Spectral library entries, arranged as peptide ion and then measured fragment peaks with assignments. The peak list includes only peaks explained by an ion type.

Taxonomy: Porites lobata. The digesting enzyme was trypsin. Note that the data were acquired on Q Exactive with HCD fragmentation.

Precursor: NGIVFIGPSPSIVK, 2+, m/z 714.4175
120.081/309 F immonium;
129.102/104 y(1)-H2O;
130.086/75 y(1)-NH3;
144.077/71 a(2);
147.113/124 y(1);
172.072/462 b(2);
185.092/81 internal PS;
185.165/174 internal IV-CO;
201.123/51 internal SI;
213.160/81 internal IV;
219.149/63 internal VF-CO;
246.181/57 y(2);
247.144/73 internal VF;
257.161/146 a(3);
267.145/52 b(3)-H2O;
268.129/100 b(3)-NH3;
285.156/999 b(3);
367.197/76 b(4)-NH3;
384.224/155 b(4);
503.296/52 a(5);
514.265/81 b(5)-NH3;
531.292/66 b(5);
543.350/166 y(5);
727.435/236 y(7);
784.456/676 y(8);
897.540/257 y(9);
1044.609/339 y(10);
1143.677/334 y(11)
Match probability: 99%

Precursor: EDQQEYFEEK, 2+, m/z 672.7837
101.071/761 Q immonium;
102.055/273 a(1);
120.081/257 F immonium;
129.102/365 y(1)-H2O;
130.086/276 y(1)-NH3;
136.076/318 Y immonium;
147.113/589 y(1);
227.066/822 b(2)-H2O;
240.098/665 internal QE-H2O;
244.093/490 internal DQ;
245.077/149 b(2);
257.124/153 internal QQ;
258.108/292 internal QE;
258.145/613 y(2)-H2O;
276.155/879 y(2);
277.118/209 internal FE;
355.124/924 b(3)-H2O;
372.151/247 internal DQQ;
387.187/669 y(3)-H2O;
405.198/546 y(3);
483.183/281 b(4)-H2O;
541.743/351 y(8)-H2O^2+;
552.266/992 y(4);
612.226/290 b(5)-H2O;
715.329/999 y(5);
826.362/216 y(6)-H2O;
844.371/718 y(6);
955.405/342 y(7)-NH3;
972.430/403 y(7)
Match probability: 99%

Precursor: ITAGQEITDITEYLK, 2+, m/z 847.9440
129.102/454 y(1)-H2O;
130.086/302 y(1)-NH3;
136.076/954 Y immonium;
147.113/627 y(1);
187.144/792 a(2);
197.128/985 b(2)-H2O;
215.139/721 b(2);
257.124/320 internal AGQ;
268.165/451 b(3)-H2O;
471.256/395 b(5);
653.350/429 y(5);
982.509/999 y(8);
1095.593/669 y(9);
1224.635/660 y(10);
1409.717/414 y(12);
1480.754/313 y(13)
Match probability: 99%

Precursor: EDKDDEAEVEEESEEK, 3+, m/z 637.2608
147.113/263 y(1);
201.087/181 internal EA;
201.123/275 internal EV-CO;
217.082/139 a(2);
229.118/268 internal EV;
241.082/275 internal EE-H2O;
258.145/220 y(2)-H2O;
259.092/169 internal EE;
276.155/324 y(2);
346.125/115 internal EES;
387.187/146 y(3)-H2O;
470.188/186 b(4)-H2O;
492.230/418 y(4);
585.214/181 b(5)-H2O;
603.267/124 y(5)-H2O;
621.272/353 y(5);
714.254/234 b(6)-H2O;
732.307/119 y(6)-H2O;
750.316/696 y(6);
785.295/251 b(7)-H2O;
803.304/183 b(7);
861.349/295 y(7)-H2O;
879.357/999 y(7);
914.337/327 b(8)-H2O;
932.348/472 b(8);
978.425/405 y(8);
1013.405/150 b(9)-H2O
Match probability: 99%